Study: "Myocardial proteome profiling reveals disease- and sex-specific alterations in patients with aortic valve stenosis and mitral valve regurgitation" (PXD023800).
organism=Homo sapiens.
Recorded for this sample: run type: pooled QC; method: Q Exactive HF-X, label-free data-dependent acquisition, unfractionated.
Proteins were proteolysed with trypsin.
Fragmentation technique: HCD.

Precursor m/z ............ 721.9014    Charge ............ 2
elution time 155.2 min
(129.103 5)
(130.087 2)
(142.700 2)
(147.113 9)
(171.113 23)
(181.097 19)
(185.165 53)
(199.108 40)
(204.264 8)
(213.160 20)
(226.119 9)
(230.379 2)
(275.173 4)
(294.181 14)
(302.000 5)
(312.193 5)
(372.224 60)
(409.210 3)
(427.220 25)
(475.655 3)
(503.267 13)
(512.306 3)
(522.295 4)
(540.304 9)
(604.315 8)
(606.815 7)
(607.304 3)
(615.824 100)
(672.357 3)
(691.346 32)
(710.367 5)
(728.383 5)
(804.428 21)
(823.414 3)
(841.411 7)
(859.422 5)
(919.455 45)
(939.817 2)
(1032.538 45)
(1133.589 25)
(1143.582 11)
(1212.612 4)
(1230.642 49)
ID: VLPTIDLSTMPQK [99%]
Modified residues: none | Formula: C64H111N15O20S | Calculated mass: 1441.7851 Da | Error: +2.2 ppm | Intensity explained: 89% | Protein match: Titin (TTN, Q8WZ42) | Location: 30661-30673
Annotation: 129.103 -> y1-H2O, 130.087 -> y1-NH3, 147.113 -> y1, 171.113 -> int. PT-CO, 181.097 -> int. PT-H2O, 185.165 -> a2, 199.108 -> int. PT, 213.160 -> b2, 226.119 -> int. PQ, 275.173 -> y2, 294.181 -> int. LPT-H2O, 312.193 -> int. LPT, 372.224 -> y3, 427.220 -> int. PTID, 503.267 -> y4, 540.304 -> int. PTIDL, 604.315 -> y5, 606.815 -> y11-H2O++, 615.824 -> y11++, 691.346 -> y6, 804.428 -> y7, 919.455 -> y8, 1032.538 -> y9, 1133.589 -> y10, 1230.642 -> y11